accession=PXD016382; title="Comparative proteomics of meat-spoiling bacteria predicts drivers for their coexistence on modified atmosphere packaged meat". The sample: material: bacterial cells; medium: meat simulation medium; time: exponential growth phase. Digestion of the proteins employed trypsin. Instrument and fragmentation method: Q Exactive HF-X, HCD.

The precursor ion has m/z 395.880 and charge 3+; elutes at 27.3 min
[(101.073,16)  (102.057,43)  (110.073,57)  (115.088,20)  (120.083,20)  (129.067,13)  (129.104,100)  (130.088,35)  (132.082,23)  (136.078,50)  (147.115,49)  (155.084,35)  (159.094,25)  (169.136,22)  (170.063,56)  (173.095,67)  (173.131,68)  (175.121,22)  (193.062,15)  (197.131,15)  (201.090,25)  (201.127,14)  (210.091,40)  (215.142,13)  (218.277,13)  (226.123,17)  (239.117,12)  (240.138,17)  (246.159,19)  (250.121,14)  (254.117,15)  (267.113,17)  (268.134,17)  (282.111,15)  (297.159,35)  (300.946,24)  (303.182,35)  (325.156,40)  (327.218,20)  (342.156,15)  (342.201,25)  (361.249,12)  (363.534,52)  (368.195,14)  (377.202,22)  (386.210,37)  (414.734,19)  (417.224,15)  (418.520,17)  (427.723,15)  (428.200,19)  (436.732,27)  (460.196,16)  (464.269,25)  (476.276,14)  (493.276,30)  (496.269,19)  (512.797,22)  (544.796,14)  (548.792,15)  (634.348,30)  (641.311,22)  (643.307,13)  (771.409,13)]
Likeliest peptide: AELTHSAN(+0.98)TLK (almost certain)
Formula: C50H84N14O19 | Calculated monoisotopic mass: 1184.6037 Da | Share of listed intensity explained: 35% | Backbone bonds with an ion: 7 of 10 | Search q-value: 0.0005 | Protein: L-lactate dehydrogenase (ldhL, A0A2X0QLU9) | Taxon: Brochothrix thermosphacta | Measured neutral mass: 1184.618 Da
Interpreted peaks: immonium E at 102.057; immonium H at 110.073; y1-18 at 129.104; y1-17 at 130.088; y1 at 147.115; a2 at 173.095; b2 at 201.090; y3 at 361.249; y7-18^2+ at 377.202; y7^2+ at 386.210; y8-18^2+ at 427.723; y8^2+ at 436.732; y4 at 476.276; y9^2+ at 493.276; y10-18^2+ at 548.792; y6 at 634.348; y7 at 771.409